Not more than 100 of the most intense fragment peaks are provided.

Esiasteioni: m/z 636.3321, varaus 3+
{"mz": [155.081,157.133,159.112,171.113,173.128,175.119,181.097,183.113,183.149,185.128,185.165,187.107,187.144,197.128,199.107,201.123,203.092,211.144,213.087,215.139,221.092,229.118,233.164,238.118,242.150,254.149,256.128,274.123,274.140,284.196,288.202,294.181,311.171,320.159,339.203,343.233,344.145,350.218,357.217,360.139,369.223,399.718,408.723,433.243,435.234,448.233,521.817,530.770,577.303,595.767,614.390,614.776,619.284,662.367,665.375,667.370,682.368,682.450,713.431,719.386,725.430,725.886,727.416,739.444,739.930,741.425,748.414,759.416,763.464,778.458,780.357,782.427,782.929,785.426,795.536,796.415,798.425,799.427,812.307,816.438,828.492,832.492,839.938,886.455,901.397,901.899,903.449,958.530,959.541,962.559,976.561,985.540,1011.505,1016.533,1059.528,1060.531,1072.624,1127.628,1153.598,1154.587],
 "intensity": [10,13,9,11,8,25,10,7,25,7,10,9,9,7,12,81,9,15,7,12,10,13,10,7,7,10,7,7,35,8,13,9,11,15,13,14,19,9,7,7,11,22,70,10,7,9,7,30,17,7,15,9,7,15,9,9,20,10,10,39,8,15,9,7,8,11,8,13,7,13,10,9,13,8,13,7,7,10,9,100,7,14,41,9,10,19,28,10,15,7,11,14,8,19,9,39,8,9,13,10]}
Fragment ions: y1+ +R at 175.12, y3+ +PP at 369.22, y8+ at 903.45, y9+ +I at 1016.53, y10+ +H at 1153.60, y10++ at 577.30, y12++ +PI at 682.37, y13++ +S at 725.89, y14++ +L at 782.43, y15++ +D at 839.94, b2+ +DI at 229.12, b3+ +D at 344.15, a2+ at 201.12, internal-SPIH at 435.23, internal-PIHIGF at 665.38, y14++ M+1 at 782.93
Putative IDs:
- DIDLSPIHIGFGC(cam)IPPR, very high
Molecular formula: C86H135N23O24S
Theoretical neutral mass: 1905.9771 Da
Precursor error: -1.4 ppm
Intensity explained: 24%
Measured neutral mass: 1905.974 Da
Residues whose order the peaks leave open: D1-I2, P6-I7, G10-I14

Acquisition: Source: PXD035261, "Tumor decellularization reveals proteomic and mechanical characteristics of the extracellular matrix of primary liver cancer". Sampled organism(s): Homo sapiens. Digestion: trypsin. Recorded with HCD fragmentation (instrument: Orbitrap Fusion Lumos).